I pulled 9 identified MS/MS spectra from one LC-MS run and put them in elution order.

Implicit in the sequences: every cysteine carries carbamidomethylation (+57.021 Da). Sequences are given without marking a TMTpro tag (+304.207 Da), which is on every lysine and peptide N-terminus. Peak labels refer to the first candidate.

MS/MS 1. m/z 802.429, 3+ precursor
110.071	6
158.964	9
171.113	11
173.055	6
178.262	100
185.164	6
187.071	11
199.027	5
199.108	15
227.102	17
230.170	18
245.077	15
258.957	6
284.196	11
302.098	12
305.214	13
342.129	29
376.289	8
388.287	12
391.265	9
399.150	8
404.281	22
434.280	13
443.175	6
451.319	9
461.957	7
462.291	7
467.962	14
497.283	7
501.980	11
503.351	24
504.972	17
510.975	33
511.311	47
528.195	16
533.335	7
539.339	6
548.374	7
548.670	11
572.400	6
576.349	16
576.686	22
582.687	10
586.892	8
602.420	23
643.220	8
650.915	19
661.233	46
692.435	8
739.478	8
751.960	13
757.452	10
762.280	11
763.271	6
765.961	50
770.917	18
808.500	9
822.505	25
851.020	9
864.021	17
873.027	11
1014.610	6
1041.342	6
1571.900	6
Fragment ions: 661.23: y6, 762.28: y7, 404.28: b1, 503.35: b2, 602.42: b3, 739.48: b4, 650.92: b6^2, 765.96: b8^2, 822.51: b9^2, 873.03: b10^2, 245.08: y2-H2O, 302.10: y3-H2O, 643.22: y6-H2O, 692.44: b7-H2O^2, 757.45: b8-NH3^2, 864.02: b10-H2O^2, 376.29: a1, 342.13: int(PED), 399.15: int(PEDG), 443.18: int(TPED), 528.20: int(PEDGE), 110.07: immonium H, 305.21: tag ion
Sequence: VVVHKETEITPEDGED
Confidence: high, 99%
Chemical formula: C92[13C]14H171N21[15N]4O37; Monoisotopic mass: 2404.2619 Da; Bond coverage: 8 of 15; Neutral mass: 2404.265 Da

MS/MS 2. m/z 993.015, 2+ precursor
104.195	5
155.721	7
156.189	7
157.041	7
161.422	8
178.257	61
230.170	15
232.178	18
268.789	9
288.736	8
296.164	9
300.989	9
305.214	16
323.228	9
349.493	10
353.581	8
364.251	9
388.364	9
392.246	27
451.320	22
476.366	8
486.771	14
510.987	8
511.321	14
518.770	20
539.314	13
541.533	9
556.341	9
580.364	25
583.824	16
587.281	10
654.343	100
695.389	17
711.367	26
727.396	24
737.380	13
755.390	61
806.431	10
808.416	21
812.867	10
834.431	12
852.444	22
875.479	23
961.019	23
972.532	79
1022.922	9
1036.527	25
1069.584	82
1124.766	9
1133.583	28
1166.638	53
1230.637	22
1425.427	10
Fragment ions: 451.32: y1, 580.36: y2, 695.39: y3, 1036.53: y6, 518.77: y6^2, 1133.58: y7, 1230.64: y8, 392.25: b1, 539.31: b2, 654.34: b3, 755.39: b4, 852.44: b5, 875.48: y5-CH4SO, 972.53: y6-CH4SO, 486.77: y6-CH4SO^2, 1069.58: y7-CH4SO, 1166.64: y8-CH4SO, 737.38: b4-H2O, 834.43: b5-H2O, 364.25: a1, 511.32: a2, 727.40: a4, 961.02: p-CH4SO^2, 305.21: tag ion
Sequence: SFDTPPPPM(ox)DEK
Confidence: high, 99%
Chemical formula: C76[13C]14H139N15[15N]4O28S; Monoisotopic mass: 1984.0109 Da; Bond coverage: 9 of 11; Neutral mass: 1984.015 Da

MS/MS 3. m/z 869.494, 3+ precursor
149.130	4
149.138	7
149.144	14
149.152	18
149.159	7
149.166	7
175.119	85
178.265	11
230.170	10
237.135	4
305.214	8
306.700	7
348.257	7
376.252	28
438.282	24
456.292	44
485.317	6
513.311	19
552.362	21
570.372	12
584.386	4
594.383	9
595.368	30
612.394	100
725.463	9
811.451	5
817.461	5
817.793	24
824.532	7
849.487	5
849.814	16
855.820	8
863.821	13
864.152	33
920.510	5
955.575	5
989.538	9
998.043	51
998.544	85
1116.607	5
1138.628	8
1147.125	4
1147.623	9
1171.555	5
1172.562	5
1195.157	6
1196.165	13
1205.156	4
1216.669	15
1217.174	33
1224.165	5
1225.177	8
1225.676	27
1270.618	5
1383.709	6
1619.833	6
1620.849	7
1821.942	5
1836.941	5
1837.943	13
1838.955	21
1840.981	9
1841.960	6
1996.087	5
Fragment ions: 175.12: y1, 612.39: y5, 306.70: y5^2, 1138.63: y10, 376.25: b1, 513.31: b2, 725.46: b4, 824.53: b5, 955.58: b6, 998.04: b16^2, 1216.67: b20^2, 595.37: y5-NH3, 989.54: b16-NH3^2, 348.26: a1, 485.32: a2, 584.39: a3, 863.82: p-NH3^3, 237.14: int(HV), 438.28: int(PALR), 305.21: tag ion, 864.15: p-NH3^3 M+1, 998.54: b16^2 M+1, 1217.17: b20^2 M+1
Sequence: AHVIVMAATNRPNSIDPALRR
Confidence: fairly high, 90%
Chemical formula: C106[13C]7H193N35[15N]2O31S; Monoisotopic mass: 2605.4559 Da; Bond coverage: 8 of 20; Neutral mass: 2605.460 Da

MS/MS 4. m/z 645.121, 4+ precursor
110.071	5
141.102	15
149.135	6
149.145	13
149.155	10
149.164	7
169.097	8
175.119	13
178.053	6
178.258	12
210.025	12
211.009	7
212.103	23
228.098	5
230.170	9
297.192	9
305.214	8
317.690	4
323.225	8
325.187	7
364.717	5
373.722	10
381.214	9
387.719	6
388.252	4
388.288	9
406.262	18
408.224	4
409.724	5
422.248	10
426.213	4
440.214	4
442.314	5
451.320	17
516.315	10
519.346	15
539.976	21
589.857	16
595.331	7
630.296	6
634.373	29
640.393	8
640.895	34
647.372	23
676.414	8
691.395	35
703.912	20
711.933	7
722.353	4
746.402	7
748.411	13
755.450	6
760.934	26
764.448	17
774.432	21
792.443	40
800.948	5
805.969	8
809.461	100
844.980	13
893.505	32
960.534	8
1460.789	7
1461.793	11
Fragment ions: 175.12: y1, 516.32: y4, 746.40: y6, 589.86: y7^2, 647.37: y8^2, 703.91: y9^2, 760.93: y10^2, 809.46: y11^2, 539.98: y11^3, 844.98: y12^2, 893.51: y13^2, 406.26: b1, 519.35: b2, 634.37: b3, 691.40: b4, 792.44: b5, 960.53: b7, 800.95: y11-NH3^2, 774.43: b5-H2O, 764.45: a5, 141.10: int(PA-CO), 169.10: int(PA), 212.10: int(PN), 325.19: int(PNI), 440.21: int(PNID), 305.21: tag ion
Sequence: TLDGTPAPNIDKTELVER
Confidence: fairly high, 90%
Chemical formula: C100[13C]14H191N25[15N]4O37; Monoisotopic mass: 2576.4307 Da; Bond coverage: 14 of 17; Neutral mass: 2576.455 Da

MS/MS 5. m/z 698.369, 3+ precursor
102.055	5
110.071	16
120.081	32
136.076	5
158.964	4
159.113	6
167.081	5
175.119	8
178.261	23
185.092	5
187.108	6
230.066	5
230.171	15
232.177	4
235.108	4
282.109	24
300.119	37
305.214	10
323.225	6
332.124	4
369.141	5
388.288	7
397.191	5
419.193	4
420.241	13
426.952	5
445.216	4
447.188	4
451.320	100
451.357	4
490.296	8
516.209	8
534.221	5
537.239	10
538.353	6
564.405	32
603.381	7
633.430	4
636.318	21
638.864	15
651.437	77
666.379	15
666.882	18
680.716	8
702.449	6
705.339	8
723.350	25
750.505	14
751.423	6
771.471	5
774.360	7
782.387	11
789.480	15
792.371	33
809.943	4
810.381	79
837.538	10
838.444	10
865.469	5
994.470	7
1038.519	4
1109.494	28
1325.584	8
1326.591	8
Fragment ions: 451.32: y1, 564.41: y2, 651.44: y3, 750.51: y4, 837.54: y5, 420.24: b1, 636.32: b3, 723.35: b4, 810.38: b5, 994.47: b7, 1109.49: b8, 633.43: y3-H2O, 705.34: b4-H2O, 792.37: b5-H2O, 1325.58: b10-H2O, 782.39: a5, 159.11: int(SV-CO), 167.08: int(SP-H2O), 185.09: int(SP), 187.11: int(SV), 235.11: int(FS), 282.11: int(PSD-H2O), 300.12: int(PSD), 447.19: int(PSDF), 534.22: int(PSDFS), 102.06: immonium E, 120.08: immonium F, 305.21: tag ion, 1326.59: b10-H2O M+1
Sequence: DSESSPSDFSVSLK
Confidence: high, 99%
Chemical formula: C78[13C]14H147N17[15N]4O33; Monoisotopic mass: 2092.0821 Da; Bond coverage: 11 of 13; Neutral mass: 2092.085 Da

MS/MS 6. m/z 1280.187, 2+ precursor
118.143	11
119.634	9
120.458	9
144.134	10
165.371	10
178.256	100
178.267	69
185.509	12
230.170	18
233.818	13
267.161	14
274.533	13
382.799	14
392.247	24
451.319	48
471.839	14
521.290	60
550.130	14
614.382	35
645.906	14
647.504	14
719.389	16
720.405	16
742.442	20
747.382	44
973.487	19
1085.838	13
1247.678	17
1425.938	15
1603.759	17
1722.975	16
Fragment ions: 451.32: y1, 614.38: y2, 742.44: y3, 392.25: b1, 521.29: b2, 747.38: b4, 719.39: a4
Sequence: SEPEPQILDFQTQQYK
Confidence: fairly high, 90%
Chemical formula: C103[13C]14H181N23[15N]4O36; Monoisotopic mass: 2558.3514 Da; Bond coverage: 6 of 15; Neutral mass: 2558.359 Da

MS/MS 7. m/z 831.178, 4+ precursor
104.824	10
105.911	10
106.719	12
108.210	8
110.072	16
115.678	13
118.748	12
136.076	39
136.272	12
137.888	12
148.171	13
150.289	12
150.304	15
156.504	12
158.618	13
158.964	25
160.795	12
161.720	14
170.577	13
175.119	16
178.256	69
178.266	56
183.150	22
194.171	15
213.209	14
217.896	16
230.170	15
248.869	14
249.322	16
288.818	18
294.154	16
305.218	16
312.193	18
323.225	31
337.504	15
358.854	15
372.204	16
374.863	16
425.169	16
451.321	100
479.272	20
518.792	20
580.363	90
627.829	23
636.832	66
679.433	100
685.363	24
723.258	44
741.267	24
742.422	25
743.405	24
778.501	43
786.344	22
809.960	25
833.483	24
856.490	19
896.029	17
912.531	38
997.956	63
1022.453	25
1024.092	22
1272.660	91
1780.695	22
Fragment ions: 451.32: y1, 580.36: y2, 679.43: y3, 778.50: y4, 743.41: b4, 372.20: b4^2, 856.49: b5, 479.27: b6^2, 1272.66: b8, 636.83: b8^2, 685.36: b9^2, 627.83: b8-H2O^2, 997.96: b16-H2O^2, 312.19: int(PLT), 425.17: int(PPDD), 110.07: immonium H, 136.08: immonium Y, 305.22: tag ion
Sequence: DSVHLTWEPPDDDGGSPLTGYVVEK
Confidence: fairly high, 90%
Chemical formula: C136[13C]14H227N31[15N]4O49; Monoisotopic mass: 3320.6698 Da; Bond coverage: 9 of 24; Neutral mass: 3320.683 Da

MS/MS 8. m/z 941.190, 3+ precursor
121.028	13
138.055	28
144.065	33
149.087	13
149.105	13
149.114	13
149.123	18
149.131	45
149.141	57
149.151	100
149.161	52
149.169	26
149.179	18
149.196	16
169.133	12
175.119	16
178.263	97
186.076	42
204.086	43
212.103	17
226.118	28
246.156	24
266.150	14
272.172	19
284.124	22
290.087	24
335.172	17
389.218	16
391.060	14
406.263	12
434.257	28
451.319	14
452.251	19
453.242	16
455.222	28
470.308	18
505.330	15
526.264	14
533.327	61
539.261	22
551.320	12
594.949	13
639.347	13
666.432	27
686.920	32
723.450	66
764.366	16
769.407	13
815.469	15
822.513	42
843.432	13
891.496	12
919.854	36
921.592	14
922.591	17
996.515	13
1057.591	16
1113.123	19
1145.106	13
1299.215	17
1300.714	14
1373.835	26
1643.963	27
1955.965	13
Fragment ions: 175.12: y1, 246.16: y2, 815.47: y7, 1057.59: y9, 1643.96: y12, 1145.11: y17^2, 434.26: b1, 533.33: b2, 1113.12: y17-CH4SO^2, 406.26: a1, 505.33: a2, 919.85: p-CH4SO^3
Sequence: EVPQM(ox)CIPGKIEEVVLEAR
Confidence: fairly high, 90%
Chemical formula: C111[13C]14H211N27[15N]4O37S2; Monoisotopic mass: 2820.5375 Da; Bond coverage: 7 of 18; Neutral mass: 2820.548 Da

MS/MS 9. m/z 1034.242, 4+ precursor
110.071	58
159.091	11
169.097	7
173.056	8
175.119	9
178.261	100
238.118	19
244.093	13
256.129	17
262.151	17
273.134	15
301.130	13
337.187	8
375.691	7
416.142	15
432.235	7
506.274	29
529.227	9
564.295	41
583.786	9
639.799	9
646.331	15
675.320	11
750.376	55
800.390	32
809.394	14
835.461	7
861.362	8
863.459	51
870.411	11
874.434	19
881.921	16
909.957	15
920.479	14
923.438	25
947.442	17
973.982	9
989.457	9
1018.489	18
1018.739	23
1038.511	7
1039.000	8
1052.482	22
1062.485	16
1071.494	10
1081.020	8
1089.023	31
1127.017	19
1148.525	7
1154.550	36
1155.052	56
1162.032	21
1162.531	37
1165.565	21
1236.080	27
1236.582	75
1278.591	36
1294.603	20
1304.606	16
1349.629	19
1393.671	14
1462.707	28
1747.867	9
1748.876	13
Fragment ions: 175.12: y1, 262.15: y2, 506.27: y4, 564.30: b3, 750.38: b4, 863.46: b5, 920.48: b6, 1278.59: b9, 1349.63: b10, 1462.71: b11, 800.39: b12^2, 881.92: b13^2, 947.44: b14^2, 1062.49: b16^2, 1162.03: b18^2, 646.33: y6-CH4SO, 809.39: y7-CH4SO, 923.44: y8-CH4SO, 1052.48: y9-CH4SO, 1165.57: y10-CH4SO, 1294.60: y11-CH4SO, 1393.67: y12-CH4SO, 1747.87: y16-CH4SO, 989.46: b15-NH3^2, 835.46: a5, 238.12: int(PAS-H2O), 256.13: int(PAS), 416.14: int(GDQD), 110.07: immonium H, 159.09: immonium W, 1162.53: b18^2 M+1, 1748.88: y16-CH4SO M+1
Sequence: GSDWLGDQDAIHYMTEQAPASVVELENYGM(ox)PFSR
Confidence: fairly high, 90%
Chemical formula: C175[13C]7H270N44[15N]2O60S2; Monoisotopic mass: 4132.9107 Da; Bond coverage: 15 of 33; Neutral mass: 4132.939 Da

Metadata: The sample was obtained from Mus musculus. Conditions of this sample: material: heart. The sample was digested using trypsin. Instrument: Orbitrap Fusion Lumos (fragmentation by HCD).